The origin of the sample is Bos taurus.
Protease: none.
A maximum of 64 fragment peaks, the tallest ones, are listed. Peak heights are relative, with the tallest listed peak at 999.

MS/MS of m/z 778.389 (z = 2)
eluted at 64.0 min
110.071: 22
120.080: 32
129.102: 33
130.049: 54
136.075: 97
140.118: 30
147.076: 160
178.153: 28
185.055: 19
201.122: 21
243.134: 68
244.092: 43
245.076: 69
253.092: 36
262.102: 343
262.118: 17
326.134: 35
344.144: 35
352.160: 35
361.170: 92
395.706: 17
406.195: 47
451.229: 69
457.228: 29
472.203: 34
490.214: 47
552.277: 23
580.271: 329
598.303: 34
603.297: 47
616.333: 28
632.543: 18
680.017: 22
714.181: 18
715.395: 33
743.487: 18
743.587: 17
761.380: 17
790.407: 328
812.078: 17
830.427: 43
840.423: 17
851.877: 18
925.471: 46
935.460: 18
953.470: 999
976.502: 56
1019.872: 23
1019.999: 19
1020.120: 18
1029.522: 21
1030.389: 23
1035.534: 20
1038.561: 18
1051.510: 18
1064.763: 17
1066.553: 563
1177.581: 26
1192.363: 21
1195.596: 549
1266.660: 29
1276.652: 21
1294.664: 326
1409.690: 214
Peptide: HDVVEPLYIEVDQ 0.99
Modified residues: none
Formula: C70H106N16O24
Theoretical neutral mass: 1554.7566 Da
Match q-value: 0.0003
Protein match: UDP-glucuronic acid decarboxylase 1 (UXS1, A0AAA9T394)
Neutral mass: 1554.763 Da
Peak annotations:
  110.071 H immonium
  130.049 y1-NH3+
  136.075 Y immonium
  147.076 y1+
  243.134 int IE
  244.092 y2-H2O+
  245.076 y2-NH3+
  253.092 b2+
  262.102 y2+
  344.144 y3-NH3+
  352.160 b3+
  361.170 y3+
  395.706 b7++
  406.195 int YIE
  451.229 b4+
  457.228 int IEVD
  472.203 y4-H2O+
  490.214 y4+
  552.277 a5+
  580.271 b5+
  598.303 b10++
  603.297 y5+
  616.333 int PLYIE
  715.395 int PLYIEV
  790.407 b7+
  925.471 a8+
  935.460 b8-H2O+
  953.470 b8+
  976.502 y8+
  1038.561 a9+
  1066.553 b9+
  1177.581 b10-H2O+
  1195.596 b10+
  1276.652 b11-H2O+
  1294.664 b11+
  1409.690 b12+